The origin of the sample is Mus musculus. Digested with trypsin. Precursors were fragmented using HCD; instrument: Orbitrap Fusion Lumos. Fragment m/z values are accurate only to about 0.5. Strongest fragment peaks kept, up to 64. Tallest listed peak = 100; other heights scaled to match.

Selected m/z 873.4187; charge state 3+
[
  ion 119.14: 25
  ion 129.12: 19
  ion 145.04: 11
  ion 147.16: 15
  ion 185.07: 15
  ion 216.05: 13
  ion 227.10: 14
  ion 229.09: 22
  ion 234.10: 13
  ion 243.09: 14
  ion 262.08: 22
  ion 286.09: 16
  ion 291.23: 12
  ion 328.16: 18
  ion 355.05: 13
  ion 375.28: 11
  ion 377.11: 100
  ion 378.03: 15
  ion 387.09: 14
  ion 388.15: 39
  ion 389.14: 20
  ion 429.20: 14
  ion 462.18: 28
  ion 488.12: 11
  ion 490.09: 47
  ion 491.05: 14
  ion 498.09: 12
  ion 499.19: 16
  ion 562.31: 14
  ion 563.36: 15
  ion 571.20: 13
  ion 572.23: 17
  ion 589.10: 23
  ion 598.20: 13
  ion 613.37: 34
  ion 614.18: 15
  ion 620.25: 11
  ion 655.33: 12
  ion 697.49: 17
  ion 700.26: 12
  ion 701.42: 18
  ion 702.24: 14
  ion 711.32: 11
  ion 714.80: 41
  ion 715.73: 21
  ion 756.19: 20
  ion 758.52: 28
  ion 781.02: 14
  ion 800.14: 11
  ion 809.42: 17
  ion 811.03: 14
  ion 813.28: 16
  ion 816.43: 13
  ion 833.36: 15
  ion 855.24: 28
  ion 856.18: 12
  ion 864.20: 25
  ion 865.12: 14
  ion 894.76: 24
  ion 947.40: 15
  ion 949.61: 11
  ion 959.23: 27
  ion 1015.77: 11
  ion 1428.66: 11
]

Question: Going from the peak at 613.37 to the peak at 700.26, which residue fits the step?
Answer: The separation is 86.89, consistent with serine (S) at residue mass 87.03.

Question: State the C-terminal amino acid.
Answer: The residue is lysine (K).

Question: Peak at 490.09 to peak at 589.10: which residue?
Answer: It works out to 99.01, which fits valine (V) (residue mass 99.07).

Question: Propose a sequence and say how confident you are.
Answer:
* TC(+57.02)DIVIEGSQSPTSPVC(+57.02)SSPKPGSK, confident, 99%

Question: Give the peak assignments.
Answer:
- 129.12: y1-H2O
- 147.16: y1
- 234.10: y2
- 262.08: b2
- 291.23: y3
- 377.11: b3
- 378.03: b3 isotope
- 388.15: y4
- 462.18: a4
- 490.09: b4
- 491.05: b4 isotope
- 571.20: b5-H2O
- 589.10: b5
- 613.37: y6
- 614.18: y6 isotope
- 700.26: y7
- 714.80: y14++
- 758.52: y15++
- 813.28: b7-H2O or y16-H2O++
- 947.40: y9
- 959.23: y19++
- 1015.77: y20++
- 1428.66: y14